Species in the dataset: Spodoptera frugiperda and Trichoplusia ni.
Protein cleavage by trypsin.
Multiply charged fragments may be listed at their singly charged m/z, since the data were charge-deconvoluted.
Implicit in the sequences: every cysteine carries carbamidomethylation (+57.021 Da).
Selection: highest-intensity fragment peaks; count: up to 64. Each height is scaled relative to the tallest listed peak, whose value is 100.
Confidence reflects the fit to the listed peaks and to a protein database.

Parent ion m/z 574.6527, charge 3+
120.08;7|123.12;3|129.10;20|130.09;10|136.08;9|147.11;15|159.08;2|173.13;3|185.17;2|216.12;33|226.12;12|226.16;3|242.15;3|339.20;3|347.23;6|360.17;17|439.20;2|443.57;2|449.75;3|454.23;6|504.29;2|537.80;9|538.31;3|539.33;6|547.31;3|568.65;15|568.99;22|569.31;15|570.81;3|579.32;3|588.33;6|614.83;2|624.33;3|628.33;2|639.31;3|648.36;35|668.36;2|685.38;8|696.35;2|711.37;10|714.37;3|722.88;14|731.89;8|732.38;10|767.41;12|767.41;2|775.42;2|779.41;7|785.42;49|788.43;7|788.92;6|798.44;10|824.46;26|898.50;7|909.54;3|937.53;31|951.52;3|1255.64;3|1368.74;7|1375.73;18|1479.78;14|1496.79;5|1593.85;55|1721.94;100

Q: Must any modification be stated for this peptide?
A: Nope.

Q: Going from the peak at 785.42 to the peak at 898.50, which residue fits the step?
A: Observed difference: 113.08. Matching residue: leucine or isoleucine (L/I). Residue mass: 113.08.

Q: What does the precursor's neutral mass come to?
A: In daltons, 1720.936, from (m/z − 1.00728) × 3.

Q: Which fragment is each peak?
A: y1 147.11, y3 347.23, y5 547.31, y6 648.36, y7 785.42, y8 898.50, y8^2 449.75, y10^2 570.81, y11 1255.64, y11^2 628.33, y12 1368.74, y13 1496.79, y14 1593.85, b2 226.16, b6 711.37, b7 824.46, b8 937.53, b9^2 537.80, b10^2 588.33, b12 1375.73, b13^2 731.89, b14^2 788.43, y1-18 129.10, y1-17 130.09, y7-18 767.41, y13-17 1479.78, y14-17^2 788.92, b10-18^2 579.32, b11-18^2 614.83, b13-18^2 722.88, b14-18^2 779.41, a8 909.54, prec-18^3 568.65, prec-17^3 568.99, prec 1721.94, PQ internal 226.12, QL internal 242.15, PQL internal 339.20, PQLD internal 454.23, b13^2 13C 732.38

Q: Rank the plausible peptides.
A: KPQLDELLHTAESLK (99%)

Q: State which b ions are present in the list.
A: b2, b6, b7, b8, b9, b10, b12, b13 and b14.

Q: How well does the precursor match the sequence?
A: The m/z calculates to 574.6526, so the error is +0.2 ppm.